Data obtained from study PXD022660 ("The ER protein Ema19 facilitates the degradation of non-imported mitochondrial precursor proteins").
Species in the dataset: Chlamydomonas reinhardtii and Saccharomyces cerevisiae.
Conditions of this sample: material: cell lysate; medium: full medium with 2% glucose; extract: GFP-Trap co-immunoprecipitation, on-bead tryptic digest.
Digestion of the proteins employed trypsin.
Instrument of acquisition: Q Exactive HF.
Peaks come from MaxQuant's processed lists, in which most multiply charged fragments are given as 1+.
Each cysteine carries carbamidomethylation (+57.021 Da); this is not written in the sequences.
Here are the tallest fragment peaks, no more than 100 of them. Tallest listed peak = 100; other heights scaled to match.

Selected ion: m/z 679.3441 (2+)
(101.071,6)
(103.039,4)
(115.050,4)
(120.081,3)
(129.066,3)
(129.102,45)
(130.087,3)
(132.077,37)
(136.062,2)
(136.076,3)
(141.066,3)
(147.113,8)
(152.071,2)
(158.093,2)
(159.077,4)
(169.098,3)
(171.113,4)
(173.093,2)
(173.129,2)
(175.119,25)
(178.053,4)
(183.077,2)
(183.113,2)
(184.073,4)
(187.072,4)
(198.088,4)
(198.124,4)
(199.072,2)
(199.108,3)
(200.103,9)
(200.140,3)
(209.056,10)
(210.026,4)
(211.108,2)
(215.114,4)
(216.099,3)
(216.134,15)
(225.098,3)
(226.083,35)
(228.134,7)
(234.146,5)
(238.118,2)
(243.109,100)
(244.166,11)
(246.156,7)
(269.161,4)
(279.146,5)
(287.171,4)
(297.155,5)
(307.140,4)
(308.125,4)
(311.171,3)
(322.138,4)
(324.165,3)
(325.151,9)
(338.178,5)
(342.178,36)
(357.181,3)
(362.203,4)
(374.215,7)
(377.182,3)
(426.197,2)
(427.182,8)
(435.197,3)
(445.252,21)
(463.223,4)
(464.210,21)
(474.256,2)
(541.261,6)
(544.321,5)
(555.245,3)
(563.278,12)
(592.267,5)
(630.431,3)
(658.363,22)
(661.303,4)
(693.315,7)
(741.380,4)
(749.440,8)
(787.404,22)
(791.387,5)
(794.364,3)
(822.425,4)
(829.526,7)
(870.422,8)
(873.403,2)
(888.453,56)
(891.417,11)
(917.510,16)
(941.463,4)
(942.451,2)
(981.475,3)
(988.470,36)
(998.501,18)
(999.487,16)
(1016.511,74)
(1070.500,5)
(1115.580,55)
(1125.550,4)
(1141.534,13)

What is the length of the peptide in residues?
12 residues in total.

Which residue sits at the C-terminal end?
Residue: arginine (R).

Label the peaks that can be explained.
y1: 175.119
y2: 246.156
y3: 374.215
y4: 445.252
y5: 544.321
y6: 658.363
y7: 787.404
y8: 888.453
y9: 1016.511
y10: 1115.580
b2: 243.109
b3: 342.178
y1-NH3: 158.093
y9-H2O: 998.501
y9-NH3: 999.487
b2-H2O: 225.098
b2-NH3: 226.083
b3-H2O: 324.165
b3-NH3: 325.151
a2: 215.114
int. VA: 171.113
int. AQ: 200.103
int. QV-CO: 200.140
int. QV: 228.134
imm(Q): 101.071

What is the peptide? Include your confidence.
* NQVQTENVAQAR (0.99)

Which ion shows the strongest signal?
It is b2 at m/z 243.109: the first 2 residues (NQ), charge 1+.

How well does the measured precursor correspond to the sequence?
From the calculated m/z, 679.3446, an error of -0.7 ppm follows.

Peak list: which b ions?
b2 and b3.